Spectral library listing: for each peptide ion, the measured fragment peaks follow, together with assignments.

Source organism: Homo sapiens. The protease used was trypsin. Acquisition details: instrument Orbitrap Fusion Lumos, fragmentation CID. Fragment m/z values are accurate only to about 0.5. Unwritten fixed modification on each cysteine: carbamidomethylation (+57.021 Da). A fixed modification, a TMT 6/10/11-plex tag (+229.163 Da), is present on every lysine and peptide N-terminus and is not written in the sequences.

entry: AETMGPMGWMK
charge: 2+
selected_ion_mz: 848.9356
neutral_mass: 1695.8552
MZ: [273.25,301.27,376.34,402.33,430.27,487.35,489.42,503.30,507.39,513.29,531.36,571.42,634.41,644.44,662.41,693.37,719.49,720.50,721.51,736.47,750.56,763.55,769.75,770.52,771.77,775.74,777.30,794.78,795.58,812.81,816.79,818.40,820.44,824.71,826.09,827.01,827.98,831.12,840.08,854.58,856.54,881.51,903.77,904.64,919.63,947.63,978.59,981.51,1004.57,1035.65,1041.47,1162.65,1166.67,1190.63,1267.70,1321.67,1339.73,1396.79,1467.84,1538.76,1539.78,1540.80,1541.82,1542.84]
intensity: [0.07,0.08,0.30,0.09,0.29,0.06,0.06,0.06,0.30,0.07,0.34,0.05,0.11,0.08,0.53,0.17,0.44,0.18,0.07,0.22,0.34,0.18,0.07,0.06,0.06,0.06,0.07,0.09,1.00,0.13,0.13,0.15,0.09,0.07,0.06,0.26,0.11,0.11,0.25,0.09,0.05,0.06,0.15,0.05,0.07,0.19,0.52,0.15,0.25,0.85,0.07,0.12,0.38,0.27,0.47,0.35,0.05,0.25,0.19,0.38,0.45,0.16,0.28,0.27]
ion: ["a1","b1","y1","a2","b2",null,"y2-H2O","a3","y2","b3-H2O","b3",null,"a4 or y9 2+","b4-H2O","b4","y3","b5","b5 M+1",null,null,"y4",null,null,null,null,null,null,null,null,null,null,null,null,null,null,null,null,null,"precursor-H2O 2+",null,null,"y5",null,null,null,"b7","y6",null,"b8","y7",null,"a9","y8","b9","y9","b10",null,"y10",null,null,null,null,null,null]
ID confidence: 99%

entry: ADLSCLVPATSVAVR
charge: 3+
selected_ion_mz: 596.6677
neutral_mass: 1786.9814
MZ: [274.19,345.21,376.33,379.66,388.75,391.83,399.79,400.82,438.52,444.58,445.28,450.37,456.73,460.27,480.81,494.15,494.83,505.48,531.37,543.30,578.96,587.94,625.04,629.45,632.39,633.64,654.99,663.80,675.52,685.43,703.49,704.81,713.42,758.02,776.49,782.48,800.56,801.48,807.54,876.55,889.54,890.50,899.59,912.63,988.62,989.61]
intensity: [0.01,0.01,0.02,0.01,0.01,0.06,0.16,0.48,0.03,0.05,0.32,0.04,0.02,0.01,0.02,0.02,1.00,0.01,0.02,0.02,0.02,0.02,0.01,0.02,0.05,0.01,0.01,0.01,0.02,0.03,0.02,0.01,0.03,0.05,0.06,0.02,0.95,0.11,0.03,0.01,0.23,0.01,0.03,0.01,0.25,0.02]
ion: [null,null,null,null,null,"y8-H2O 2+",null,"y8 2+",null,null,"b6 2+","y9 2+",null,null,null,null,"b7 2+",null,"y5","b8 2+",null,null,null,null,"y6",null,null,null,null,"y7-H2O","y7",null,"b12-H2O 2+","b13 2+","b5",null,"y8","y8 M+1","b14 2+",null,"b6","b6 M+1","y9",null,"b7","b7 M+1"]
ID confidence: 99%